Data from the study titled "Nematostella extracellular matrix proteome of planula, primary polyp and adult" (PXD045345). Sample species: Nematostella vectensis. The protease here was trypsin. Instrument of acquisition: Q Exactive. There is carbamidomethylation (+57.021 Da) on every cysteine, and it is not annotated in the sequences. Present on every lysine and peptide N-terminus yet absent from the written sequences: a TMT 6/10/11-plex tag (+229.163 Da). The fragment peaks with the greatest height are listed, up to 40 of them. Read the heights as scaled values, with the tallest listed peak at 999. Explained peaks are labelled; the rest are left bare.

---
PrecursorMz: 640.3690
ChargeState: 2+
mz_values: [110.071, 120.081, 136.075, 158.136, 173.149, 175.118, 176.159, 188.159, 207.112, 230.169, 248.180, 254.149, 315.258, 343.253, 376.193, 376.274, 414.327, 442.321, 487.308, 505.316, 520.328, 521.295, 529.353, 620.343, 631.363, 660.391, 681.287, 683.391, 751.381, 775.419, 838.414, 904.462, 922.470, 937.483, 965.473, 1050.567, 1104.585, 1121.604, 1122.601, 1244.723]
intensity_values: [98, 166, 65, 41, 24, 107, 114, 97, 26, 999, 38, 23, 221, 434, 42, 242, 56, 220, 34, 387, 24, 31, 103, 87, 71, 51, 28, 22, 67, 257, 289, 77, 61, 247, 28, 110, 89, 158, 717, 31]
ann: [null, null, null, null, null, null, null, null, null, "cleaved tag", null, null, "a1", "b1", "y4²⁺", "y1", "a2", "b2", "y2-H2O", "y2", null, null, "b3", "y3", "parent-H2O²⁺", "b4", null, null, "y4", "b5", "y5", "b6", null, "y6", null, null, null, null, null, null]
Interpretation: LVSMDEK 99%
Modified residues: only the fixed ones | Formula: C50[13C]8H100N10[15N]2O17S | Precursor mass error: -1.9 ppm | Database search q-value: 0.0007 | From protein: Argininosuccinate synthase (NEMVEDRAFT_v1g173898, A7SSL8) | Location: 377-383 | Taxon: Nematostella vectensis | Measured neutral mass: 1278.723 Da